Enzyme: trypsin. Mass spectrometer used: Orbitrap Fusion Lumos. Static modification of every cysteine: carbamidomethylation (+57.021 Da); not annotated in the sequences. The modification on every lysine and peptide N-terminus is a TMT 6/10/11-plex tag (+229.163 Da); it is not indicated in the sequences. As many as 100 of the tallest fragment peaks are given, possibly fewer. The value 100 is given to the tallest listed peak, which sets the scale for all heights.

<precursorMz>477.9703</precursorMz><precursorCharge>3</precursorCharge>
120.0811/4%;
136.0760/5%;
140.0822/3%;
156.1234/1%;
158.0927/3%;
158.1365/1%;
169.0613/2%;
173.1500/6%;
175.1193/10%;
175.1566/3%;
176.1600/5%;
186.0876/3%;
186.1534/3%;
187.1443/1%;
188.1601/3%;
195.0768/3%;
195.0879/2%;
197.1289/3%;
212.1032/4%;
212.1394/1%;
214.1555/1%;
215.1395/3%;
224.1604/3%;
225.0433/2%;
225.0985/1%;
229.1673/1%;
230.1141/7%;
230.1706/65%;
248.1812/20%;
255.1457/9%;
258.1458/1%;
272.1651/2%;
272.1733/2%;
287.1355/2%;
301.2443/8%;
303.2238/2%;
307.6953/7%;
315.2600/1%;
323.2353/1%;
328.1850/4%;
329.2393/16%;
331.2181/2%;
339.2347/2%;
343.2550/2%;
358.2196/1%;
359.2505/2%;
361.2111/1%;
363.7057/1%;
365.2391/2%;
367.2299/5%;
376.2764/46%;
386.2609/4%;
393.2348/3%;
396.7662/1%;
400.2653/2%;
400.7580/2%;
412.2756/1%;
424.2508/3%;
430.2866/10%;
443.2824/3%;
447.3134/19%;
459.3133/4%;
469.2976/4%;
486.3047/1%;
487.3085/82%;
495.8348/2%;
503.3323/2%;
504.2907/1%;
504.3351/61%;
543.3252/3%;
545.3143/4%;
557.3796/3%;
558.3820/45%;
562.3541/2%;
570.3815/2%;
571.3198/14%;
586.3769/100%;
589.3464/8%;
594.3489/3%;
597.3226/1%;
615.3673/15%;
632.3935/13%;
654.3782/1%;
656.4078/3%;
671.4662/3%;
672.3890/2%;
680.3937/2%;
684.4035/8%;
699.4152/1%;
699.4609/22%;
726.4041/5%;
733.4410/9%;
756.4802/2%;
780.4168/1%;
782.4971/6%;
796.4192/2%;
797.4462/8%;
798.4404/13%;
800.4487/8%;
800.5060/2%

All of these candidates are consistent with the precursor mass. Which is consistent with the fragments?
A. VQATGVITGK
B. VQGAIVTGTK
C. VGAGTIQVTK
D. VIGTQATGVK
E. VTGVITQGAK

VTGVITQGAK (E).

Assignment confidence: firm
Marked peaks:
- b4, 586.3769
- b3, 487.3085
- intact tag, 230.1706
- y3, 504.3351
- y1, 376.2764
- a4, 558.3820
- b5, 699.4609
- y2, 447.3134
- b1, 329.2393
- y4-NH3, 615.3673
- y4, 632.3935
- b2, 430.2866
- y5, 733.4410
- a1, 301.2443
- int TQ, 230.1141
- b6-H2O, 782.4971
- b3-H2O, 469.2976
- a3, 459.3133
- int TQ-H2O, 212.1032
- y9-H2O++, 543.3252
- int QG-CO, 158.0927
- a5, 671.4662
- int IT-H2O, 197.1289
- int IT, 215.1395
- y2++, 224.1604
- int QG, 186.0876
- int TQG, 287.1355
- b6, 800.5060
- y1-NH3, 359.2505
- b2-H2O, 412.2756
- int TGV, 258.1458
- y5-H2O++, 358.2196
- int IT-CO, 187.1443